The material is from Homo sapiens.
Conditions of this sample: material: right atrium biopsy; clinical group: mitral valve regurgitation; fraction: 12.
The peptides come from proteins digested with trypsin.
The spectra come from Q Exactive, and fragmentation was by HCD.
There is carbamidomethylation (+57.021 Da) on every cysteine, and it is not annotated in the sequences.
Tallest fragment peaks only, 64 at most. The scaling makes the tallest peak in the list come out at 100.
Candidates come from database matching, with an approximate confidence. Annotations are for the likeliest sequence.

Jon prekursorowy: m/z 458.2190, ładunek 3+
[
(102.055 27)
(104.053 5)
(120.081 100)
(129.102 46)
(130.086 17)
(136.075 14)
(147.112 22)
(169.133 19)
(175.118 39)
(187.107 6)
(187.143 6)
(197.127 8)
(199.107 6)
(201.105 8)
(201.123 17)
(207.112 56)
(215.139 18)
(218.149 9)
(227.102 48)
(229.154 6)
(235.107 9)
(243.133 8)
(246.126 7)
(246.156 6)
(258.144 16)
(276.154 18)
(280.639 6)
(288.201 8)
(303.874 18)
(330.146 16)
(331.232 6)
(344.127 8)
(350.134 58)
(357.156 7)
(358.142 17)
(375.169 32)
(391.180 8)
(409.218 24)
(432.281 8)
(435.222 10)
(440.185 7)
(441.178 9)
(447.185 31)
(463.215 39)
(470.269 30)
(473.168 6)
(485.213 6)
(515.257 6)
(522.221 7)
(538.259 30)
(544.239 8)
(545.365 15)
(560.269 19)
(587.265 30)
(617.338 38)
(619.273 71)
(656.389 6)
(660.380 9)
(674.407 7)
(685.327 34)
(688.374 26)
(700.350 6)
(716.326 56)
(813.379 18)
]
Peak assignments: y1 +K 147.112, y2 +E 276.154, y3 +D 391.180, y4 +M 522.221, y5 +P 619.273, y6 +P 716.326, y7 +P 813.379, b2 +SF 235.107, b3 +D 350.134, b4 +I 463.215, b5 +P 560.269, y1-H2O 129.102, y1-NH3 130.086, y2-H2O 258.144, a2 207.112, a4 435.222, internal-PMD 344.127, internal-PPMD 441.178, internal-PMDE 473.168, imm E 102.055, imm M 104.053, imm F 120.081
ID: SFDIPPPPMDEK
Confidence: 0.99
Calculated mass: 1371.6381 Da | Error: -2.1 ppm | Matched intensity: 49% | Cleavages seen: 10 of 11 | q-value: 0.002 | Precursor neutral mass: 1371.635 Da